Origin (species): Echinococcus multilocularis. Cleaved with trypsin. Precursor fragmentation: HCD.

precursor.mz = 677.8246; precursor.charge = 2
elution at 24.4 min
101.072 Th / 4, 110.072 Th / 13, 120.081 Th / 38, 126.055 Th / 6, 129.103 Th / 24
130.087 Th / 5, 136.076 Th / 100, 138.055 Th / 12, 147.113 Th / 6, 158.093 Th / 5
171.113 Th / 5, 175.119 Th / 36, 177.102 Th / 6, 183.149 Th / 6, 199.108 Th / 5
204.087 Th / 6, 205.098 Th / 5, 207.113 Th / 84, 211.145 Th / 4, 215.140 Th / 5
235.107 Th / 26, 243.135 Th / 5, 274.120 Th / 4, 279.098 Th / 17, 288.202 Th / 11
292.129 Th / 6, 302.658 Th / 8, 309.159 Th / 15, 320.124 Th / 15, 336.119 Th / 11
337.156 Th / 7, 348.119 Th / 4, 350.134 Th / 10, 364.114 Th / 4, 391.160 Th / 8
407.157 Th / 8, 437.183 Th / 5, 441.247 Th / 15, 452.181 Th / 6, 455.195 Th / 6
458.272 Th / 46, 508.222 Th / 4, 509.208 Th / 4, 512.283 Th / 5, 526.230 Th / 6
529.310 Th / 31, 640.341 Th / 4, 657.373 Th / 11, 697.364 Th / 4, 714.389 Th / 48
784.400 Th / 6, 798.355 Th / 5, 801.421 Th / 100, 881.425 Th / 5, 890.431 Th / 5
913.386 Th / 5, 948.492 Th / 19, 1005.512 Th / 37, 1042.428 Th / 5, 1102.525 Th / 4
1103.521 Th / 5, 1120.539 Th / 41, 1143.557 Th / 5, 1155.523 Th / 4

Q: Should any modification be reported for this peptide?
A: No modification to report.

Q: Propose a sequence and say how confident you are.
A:
1. AYDGFSGQAPSVR (confidence 0.99)

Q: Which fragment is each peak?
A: {"101.072": "Q immonium", "120.081": "F immonium", "136.076": "Y immonium", "158.093": "y1-NH3", "175.119": "y1", "177.102": "int GF-CO", "205.098": "int GF", "207.113": "a2", "235.107": "b2", "274.120": "int GFS-H2O", "279.098": "int YD", "292.129": "int GFS", "320.124": "int DGF", "336.119": "int YDG", "350.134": "b3", "407.157": "b4", "441.247": "y4-NH3", "458.272": "y4", "512.283": "y5-NH3", "529.310": "y5", "640.341": "y6-NH3", "657.373": "y6", "697.364": "y7-NH3", "714.389": "y7", "784.400": "y8-NH3", "801.421": "y8", "948.492": "y9", "1005.512": "y10", "1102.525": "y11-H2O", "1103.521": "y11-NH3", "1120.539": "y11"}